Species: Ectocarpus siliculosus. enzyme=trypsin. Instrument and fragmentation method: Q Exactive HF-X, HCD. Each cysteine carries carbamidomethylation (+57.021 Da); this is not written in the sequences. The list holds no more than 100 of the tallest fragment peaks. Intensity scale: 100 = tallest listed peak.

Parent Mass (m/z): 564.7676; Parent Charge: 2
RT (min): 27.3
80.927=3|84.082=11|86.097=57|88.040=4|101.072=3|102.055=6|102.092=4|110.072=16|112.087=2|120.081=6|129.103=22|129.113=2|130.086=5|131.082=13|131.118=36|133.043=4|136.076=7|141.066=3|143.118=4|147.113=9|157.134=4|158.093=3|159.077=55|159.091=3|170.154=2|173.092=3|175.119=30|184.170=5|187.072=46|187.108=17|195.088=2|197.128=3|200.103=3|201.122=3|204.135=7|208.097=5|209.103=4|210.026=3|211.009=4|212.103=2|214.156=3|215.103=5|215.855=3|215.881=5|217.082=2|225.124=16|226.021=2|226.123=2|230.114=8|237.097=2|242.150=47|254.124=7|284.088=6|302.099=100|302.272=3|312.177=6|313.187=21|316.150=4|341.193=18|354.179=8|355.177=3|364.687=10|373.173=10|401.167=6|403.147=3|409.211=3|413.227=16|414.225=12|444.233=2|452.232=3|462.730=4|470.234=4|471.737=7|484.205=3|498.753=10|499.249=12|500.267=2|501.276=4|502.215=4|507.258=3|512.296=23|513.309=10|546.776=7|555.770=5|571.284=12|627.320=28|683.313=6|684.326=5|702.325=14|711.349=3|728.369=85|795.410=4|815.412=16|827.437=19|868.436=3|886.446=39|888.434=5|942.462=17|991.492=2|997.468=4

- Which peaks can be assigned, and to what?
  a1 88.040; H immonium 110.072; R-NH3 immonium 112.087; R immonium 129.113; y1-NH3 158.093; a2 159.077; y1 175.119; b2 187.072; internal-DV-CO 187.108; internal-VT 201.122; internal-DV 215.103; internal-TD 217.082; b3-H2O 284.088; b3 302.099; y2 312.177; internal-DVT 316.150; y6 2+ 364.687; a4 373.173; b4 401.167; y3 413.227; y7 2+ 414.225; y8-H2O 2+ 462.730; y8 2+ 471.737; b5-H2O 484.205; b5 502.215; y9 2+ 507.258; y4 512.296; parent-H2O 2+ 555.770; y5 627.320; y6-NH3 711.349; y6 728.369; y7 827.437; y8 942.462

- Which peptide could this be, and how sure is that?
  {"DADVTDVTHR": "99%"}

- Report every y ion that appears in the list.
  y1, y2, y3, y4, y5, y6, y7, y8 and y9.

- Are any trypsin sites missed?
  Missed sites: 0.

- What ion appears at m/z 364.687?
  m/z 364.687 corresponds to y6 2+, i.e. the last 6 residues (TDVTHR), charge 2+.